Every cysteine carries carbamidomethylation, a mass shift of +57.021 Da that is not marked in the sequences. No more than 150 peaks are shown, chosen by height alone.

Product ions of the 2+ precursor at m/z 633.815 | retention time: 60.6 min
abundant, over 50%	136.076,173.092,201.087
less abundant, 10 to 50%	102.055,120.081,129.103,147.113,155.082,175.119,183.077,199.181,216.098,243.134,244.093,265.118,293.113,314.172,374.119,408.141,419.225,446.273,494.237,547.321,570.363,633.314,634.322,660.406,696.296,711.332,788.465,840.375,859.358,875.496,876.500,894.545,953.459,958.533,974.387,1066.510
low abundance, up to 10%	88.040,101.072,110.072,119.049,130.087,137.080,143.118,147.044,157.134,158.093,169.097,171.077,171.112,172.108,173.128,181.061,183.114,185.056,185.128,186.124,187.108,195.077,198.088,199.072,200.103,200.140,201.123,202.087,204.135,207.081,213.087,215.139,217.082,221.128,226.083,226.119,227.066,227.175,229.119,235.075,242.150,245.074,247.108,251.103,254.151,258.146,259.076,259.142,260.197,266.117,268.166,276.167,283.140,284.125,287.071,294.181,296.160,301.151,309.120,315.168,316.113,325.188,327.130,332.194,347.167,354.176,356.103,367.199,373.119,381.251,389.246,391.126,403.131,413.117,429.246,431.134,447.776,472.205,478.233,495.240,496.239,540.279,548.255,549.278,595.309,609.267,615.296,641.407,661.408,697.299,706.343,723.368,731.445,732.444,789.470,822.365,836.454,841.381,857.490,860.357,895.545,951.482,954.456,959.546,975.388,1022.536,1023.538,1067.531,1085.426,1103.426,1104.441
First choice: EAIIEYESQGK
How sure: almost certain, 99%
Theoretical neutral mass: 1265.6139 Da; Intensity explained: 33%; Cleavages seen: 8 of 10; Order not shown by the fragments: E1-A2, Y6-E7
Explained peaks:
147.113  y1 +K
204.135  y2 +G
332.194  y3 +Q
419.225  y4 +S
711.332  y6 +YE
840.375  y7 +E
953.459  y8 +I
201.087  b2 +EA
314.172  b3 +I
129.103  y1-H2O
130.087  y1-NH3
186.124  y2-H2O
187.108  y2-NH3
315.168  y3-NH3
347.167  y6-H2O++
822.365  y7-H2O
183.077  b2-H2O
296.160  b3-H2O
102.055  a1
173.092  a2
101.072  immonium Q
136.076  immonium Y
137.080  immonium Y isotope
841.381  y7 isotope
954.456  y8 isotope

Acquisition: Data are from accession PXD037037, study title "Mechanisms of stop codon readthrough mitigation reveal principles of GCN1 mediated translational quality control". Species in the dataset: Caenorhabditis elegans and Homo sapiens. Proteolysis: trypsin. Instrument and fragmentation method: Q Exactive HF, HCD.